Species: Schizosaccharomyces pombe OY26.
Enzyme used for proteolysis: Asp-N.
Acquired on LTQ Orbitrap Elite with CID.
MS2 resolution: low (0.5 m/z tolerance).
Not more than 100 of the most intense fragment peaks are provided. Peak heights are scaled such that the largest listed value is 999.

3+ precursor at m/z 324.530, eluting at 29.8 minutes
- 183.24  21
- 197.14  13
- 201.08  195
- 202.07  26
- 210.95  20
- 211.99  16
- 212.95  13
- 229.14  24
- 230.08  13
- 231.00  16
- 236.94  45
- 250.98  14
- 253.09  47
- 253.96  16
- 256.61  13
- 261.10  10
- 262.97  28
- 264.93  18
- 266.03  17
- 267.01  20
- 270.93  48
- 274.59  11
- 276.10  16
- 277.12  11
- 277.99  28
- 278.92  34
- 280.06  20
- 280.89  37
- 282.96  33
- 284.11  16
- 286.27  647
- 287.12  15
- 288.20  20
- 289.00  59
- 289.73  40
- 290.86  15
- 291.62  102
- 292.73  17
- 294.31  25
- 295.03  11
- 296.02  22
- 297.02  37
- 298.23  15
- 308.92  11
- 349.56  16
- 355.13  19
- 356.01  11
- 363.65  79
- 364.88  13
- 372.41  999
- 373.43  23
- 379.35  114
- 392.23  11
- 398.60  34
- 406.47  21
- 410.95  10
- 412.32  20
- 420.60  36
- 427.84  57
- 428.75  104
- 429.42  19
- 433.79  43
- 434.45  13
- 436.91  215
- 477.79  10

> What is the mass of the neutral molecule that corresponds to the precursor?
Neutral mass = 3 × (m/z − 1.00728) = 970.568 Da.

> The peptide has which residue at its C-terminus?
V, valine.

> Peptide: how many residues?
9 residues.

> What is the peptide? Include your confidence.
  DLGRKRAGV	very high

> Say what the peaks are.
a2 (201.08) | b2 (229.14) | y7 2+ (372.41) | y8 2+ (428.75)

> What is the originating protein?
Large ribosomal subunit protein uL16A (rpl1001, Q09127), residues 35 to 43 (shared; other genes: 1).

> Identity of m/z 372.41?
m/z 372.41 is due to y7 2+, that is, the last 7 residues (GRKRAGV), charge 2+.

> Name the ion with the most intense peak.
At m/z 372.41 the ion is y7 2+, which denotes the last 7 residues (GRKRAGV), charge 2+.

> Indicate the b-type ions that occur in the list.
b2.